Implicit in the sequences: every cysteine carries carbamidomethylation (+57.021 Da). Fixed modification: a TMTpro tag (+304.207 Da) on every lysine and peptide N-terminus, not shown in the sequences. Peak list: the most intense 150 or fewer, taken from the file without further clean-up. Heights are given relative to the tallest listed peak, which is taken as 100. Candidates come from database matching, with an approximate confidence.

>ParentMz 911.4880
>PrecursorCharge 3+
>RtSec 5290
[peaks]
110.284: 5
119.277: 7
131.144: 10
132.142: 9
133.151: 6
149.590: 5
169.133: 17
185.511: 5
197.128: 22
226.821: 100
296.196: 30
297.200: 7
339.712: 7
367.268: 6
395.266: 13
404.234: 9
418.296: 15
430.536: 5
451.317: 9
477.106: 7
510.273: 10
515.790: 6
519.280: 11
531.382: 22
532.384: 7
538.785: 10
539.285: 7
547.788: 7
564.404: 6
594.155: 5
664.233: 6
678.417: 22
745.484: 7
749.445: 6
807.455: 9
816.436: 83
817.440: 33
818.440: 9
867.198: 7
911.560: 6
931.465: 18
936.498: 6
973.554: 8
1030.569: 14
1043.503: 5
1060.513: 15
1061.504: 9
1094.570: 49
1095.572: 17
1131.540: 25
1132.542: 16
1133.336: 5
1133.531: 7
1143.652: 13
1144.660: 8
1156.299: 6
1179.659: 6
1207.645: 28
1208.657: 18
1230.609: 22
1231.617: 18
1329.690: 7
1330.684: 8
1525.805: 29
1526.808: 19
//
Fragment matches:
816.436: y7
931.465: y8
1060.513: y9
1131.540: y10
1230.609: y11
1329.690: y12
1525.805: y14
418.296: b1
531.382: b2
678.417: b3
807.455: b4
936.498: b5
1094.570: b7
1207.645: b8
973.554: b6-CH4SO
1030.569: b7-CH4SO
1143.652: b8-CH4SO
1179.659: a8
169.133: PV-CO internal
197.128: PV internal
296.196: PVV internal
395.266: PVVV internal
131.144: reporter ion
132.142: reporter ion
133.151: reporter ion
297.200: PVV internal M+1
532.384: b2 M+1
817.440: y7 M+1
818.440: y7 M+2
1095.572: b7 M+1
1132.542: y10 M+1
1144.660: b8-CH4SO M+1
1208.657: b8 M+1
1231.617: y11 M+1
1330.684: y12 M+1
1526.808: y14 M+1
Assignment: LLM[Oxidation]EETGIPVVVAEDPLTCVAR
Probability correct: 0.99
Mass error: -1.4 ppm; Share of listed intensity explained: 69%; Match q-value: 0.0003

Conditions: Digestion protease: trypsin. These spectra were measured on Orbitrap Fusion Lumos.